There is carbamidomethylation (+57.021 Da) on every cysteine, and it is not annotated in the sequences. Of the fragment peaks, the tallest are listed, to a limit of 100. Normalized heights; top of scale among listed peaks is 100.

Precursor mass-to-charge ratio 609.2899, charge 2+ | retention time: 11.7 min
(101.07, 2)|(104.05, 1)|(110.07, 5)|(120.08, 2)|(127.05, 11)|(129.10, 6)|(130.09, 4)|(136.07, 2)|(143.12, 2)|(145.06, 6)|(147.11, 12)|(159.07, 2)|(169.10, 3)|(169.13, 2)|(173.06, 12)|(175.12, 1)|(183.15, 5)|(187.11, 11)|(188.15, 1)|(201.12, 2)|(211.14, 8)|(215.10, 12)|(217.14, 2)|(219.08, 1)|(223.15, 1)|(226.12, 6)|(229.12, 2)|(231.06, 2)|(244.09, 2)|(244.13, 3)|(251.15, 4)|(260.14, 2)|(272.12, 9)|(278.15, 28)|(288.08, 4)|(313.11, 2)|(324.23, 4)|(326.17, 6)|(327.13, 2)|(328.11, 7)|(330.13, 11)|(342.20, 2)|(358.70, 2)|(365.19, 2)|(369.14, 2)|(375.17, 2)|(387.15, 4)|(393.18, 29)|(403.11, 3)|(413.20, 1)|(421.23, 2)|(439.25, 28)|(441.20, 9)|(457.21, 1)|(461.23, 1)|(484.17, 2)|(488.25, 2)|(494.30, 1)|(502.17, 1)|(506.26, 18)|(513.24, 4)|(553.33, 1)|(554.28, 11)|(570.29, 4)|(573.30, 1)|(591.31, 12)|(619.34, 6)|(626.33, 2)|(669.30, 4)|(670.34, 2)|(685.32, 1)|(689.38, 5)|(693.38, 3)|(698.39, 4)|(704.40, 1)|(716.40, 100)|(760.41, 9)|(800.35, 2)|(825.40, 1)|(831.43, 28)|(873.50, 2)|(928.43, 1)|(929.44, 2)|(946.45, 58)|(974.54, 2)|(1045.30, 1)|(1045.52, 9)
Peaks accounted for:
* 147.11 = y1 +K
* 278.15 = y2 +M
* 393.18 = y3 +D
* 506.26 = y4 +L
* 619.34 = y5 +L
* 716.40 = y6 +P
* 358.70 = y6^2+
* 831.43 = y7 +D
* 946.45 = y8 +D
* 1045.52 = y9 +V
* 173.06 = b2 +GD
* 272.12 = b3 +V
* 387.15 = b4 +D
* 502.17 = b5 +D
* 825.40 = b8 +PLL
* 129.10 = y1-H2O
* 130.09 = y1-NH3
* 260.14 = y2-H2O
* 375.17 = y3-H2O
* 488.25 = y4-H2O
* 698.39 = y6-H2O
* 928.43 = y8-H2O
* 369.14 = b4-H2O
* 484.17 = b5-H2O
* 145.06 = a2
* 244.13 = a3
* 183.15 = int. PL-CO
* 187.11 = int. DV-CO
* 201.12 = int. LD-CO
* 211.14 = int. PL
* 215.10 = int. DV
* 229.12 = int. LD
* 231.06 = int. DD
* 324.23 = int. PLL
* 326.17 = int. DPL
* 328.11 = int. DDP
* 330.13 = int. DVD
* 342.20 = int. LLD
* 439.25 = int. DPLL
* 441.20 = int. DDPL
* 570.29 = int. PLLDM
* 104.05 = immonium M
Best candidate: GDVDDPLLDMK
Assignment confidence: 0.99
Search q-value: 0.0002

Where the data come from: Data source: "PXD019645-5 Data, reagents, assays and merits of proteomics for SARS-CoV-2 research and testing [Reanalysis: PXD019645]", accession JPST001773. Cleaved with trypsin. These spectra were measured on Orbitrap Fusion Lumos.